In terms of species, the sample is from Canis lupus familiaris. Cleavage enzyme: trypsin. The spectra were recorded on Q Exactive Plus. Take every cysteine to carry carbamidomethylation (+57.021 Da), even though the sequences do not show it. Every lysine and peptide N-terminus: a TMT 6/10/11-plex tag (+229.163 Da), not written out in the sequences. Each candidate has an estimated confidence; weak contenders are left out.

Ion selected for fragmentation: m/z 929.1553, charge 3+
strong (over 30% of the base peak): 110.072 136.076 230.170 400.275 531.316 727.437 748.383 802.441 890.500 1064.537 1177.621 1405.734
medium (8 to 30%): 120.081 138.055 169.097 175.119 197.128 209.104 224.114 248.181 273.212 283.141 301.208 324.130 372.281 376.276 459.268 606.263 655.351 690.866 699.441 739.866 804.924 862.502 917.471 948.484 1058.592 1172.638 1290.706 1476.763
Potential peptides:
* AVMPVYPANHADIIFDITEGNLR: confident, 99%
Calculated mass: 2784.4472 Da; Precursor mass error: -1.1 ppm; Explained intensity: 95%; Bond coverage: 16 of 22; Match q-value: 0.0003; Protein match: Fibulin-1 (FBLN1, A0A8P0P8W2); Position in protein: 679-701; Protein's organism: Canis lupus; Precursor neutral mass: 2784.444 Da; Order not fixed by the main ion series: P4-V5, P7-A8, I17-E19, G20-L22
Ions assigned: y1 (175.119); y4 (459.268); y7 (802.441); y8 (917.471); y9 (1064.537); y10 (1177.621); y11 (1290.706); y12 (1405.734); y13 (1476.763); y17^2+ (948.484); b1 (301.208); b2 (400.275); b3 (531.316); b5 (727.437); b6 (890.500); b8 (1058.592); b9 (1172.638); b10^2+ (655.351); b11^2+ (690.866); b12^2+ (748.383); b13^2+ (804.924); b12-17^2+ (739.866); a1 (273.212); a2 (372.281); a5 (699.441); a6 (862.502); int. PA (169.097); int. PV (197.128); int. HA (209.104); int. PAN (283.141); int. HAD (324.130); int. PANHAD (606.263); immonium H (110.072); immonium F (120.081); immonium Y (136.076); tag ion (230.170)